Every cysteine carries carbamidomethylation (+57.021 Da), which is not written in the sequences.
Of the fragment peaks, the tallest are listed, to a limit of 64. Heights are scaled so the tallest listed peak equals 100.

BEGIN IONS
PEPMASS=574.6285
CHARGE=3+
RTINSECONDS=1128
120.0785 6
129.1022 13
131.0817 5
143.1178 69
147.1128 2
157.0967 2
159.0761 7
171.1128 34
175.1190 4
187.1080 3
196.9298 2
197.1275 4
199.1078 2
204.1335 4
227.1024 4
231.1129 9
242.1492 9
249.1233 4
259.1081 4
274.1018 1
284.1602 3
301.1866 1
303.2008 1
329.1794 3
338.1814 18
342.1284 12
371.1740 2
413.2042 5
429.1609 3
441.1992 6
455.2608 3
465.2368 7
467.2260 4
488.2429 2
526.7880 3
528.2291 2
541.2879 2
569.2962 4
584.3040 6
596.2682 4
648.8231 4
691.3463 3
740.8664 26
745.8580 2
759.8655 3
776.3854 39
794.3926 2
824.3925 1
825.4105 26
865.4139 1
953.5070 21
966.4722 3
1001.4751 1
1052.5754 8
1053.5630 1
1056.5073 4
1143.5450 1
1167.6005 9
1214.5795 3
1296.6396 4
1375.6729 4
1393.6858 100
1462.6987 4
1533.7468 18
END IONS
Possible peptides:
  GLASPEDVKKTEEYR, near certain
Modifications: none
Explained intensity: 83%
Bonds covered: 12 of 14
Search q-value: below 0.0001
Order not fixed by the main ion series: G1-L2, K10-T11
Labelled peaks: internal-AS-CO 131.08; a2 143.12; internal-AS 159.08; b2 171.11; y1 175.12; internal-PE-CO 199.11; internal-PE 227.10; b3 242.15; a4 301.19; b4 329.18; y2 338.18; internal-PED 342.13; y6^2+ 413.20; internal-SPED 429.16; internal-PEDV 441.20; y3 467.23; y8^2+ 526.79; internal-PEDVK 569.30; y9^2+ 584.30; y4 596.27; y10^2+ 648.82; y12^2+ 740.87; y13^2+ 776.39; y6 825.41; y7 953.51; y8 1052.58; y9 1167.60; y10 1296.64; y11-H2O 1375.67; y11 1393.69; y12-H2O 1462.70; y13-H2O 1533.75

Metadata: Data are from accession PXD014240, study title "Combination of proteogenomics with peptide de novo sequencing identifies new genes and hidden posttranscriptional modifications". Sample from Sordaria macrospora. Experimental condition: strain: R19027 (wild type); genotype: wild type; genome: PRJNA391581; material: mycelium; time: 7 days; medium: BMM liquid medium; method: trypsin digestion, pH 8. Peptides were generated by digestion with trypsin.